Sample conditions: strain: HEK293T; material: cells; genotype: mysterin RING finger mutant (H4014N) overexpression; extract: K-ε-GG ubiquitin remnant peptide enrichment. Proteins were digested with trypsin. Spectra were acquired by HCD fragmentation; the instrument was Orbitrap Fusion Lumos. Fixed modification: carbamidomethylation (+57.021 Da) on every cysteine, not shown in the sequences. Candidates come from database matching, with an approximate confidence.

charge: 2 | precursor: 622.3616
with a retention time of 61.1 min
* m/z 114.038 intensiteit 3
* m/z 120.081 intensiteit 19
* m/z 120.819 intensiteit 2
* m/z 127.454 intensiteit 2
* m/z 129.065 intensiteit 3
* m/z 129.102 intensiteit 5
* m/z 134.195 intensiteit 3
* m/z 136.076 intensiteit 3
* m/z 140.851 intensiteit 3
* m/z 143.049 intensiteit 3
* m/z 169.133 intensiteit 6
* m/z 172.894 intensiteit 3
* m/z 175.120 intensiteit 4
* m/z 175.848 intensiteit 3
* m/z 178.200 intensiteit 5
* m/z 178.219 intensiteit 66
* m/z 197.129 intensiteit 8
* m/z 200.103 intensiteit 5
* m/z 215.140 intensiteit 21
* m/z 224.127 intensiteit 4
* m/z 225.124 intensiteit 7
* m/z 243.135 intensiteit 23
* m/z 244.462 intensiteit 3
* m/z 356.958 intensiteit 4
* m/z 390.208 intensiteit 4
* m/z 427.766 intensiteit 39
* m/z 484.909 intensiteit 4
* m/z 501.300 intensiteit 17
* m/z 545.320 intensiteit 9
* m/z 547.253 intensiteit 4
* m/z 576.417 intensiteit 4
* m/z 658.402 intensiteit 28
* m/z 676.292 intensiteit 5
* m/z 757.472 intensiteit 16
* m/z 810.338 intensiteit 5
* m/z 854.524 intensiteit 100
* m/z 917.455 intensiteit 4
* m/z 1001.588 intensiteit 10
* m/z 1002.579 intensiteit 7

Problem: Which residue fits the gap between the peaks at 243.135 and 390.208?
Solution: A residue mass of 147.068, that of phenylalanine (F), matches the observed gap of 147.073.

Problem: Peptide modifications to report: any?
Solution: Yes. What should be reported: a diglycine remnant of ubiquitin on K8.

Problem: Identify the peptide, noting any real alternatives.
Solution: ELFPVLQK[GG]R (99%)

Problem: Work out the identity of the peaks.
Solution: immonium F = 120.081, internal-PV-CO = 169.133, y1 = 175.120, internal-PV = 197.129, a2 = 215.140, b2-H2O = 225.124, b2 = 243.135, b3 = 390.208, y6²⁺ = 427.766, y7²⁺ = 501.300, y3 = 545.320, y4 = 658.402, y5 = 757.472, y6 = 854.524, y7 = 1001.588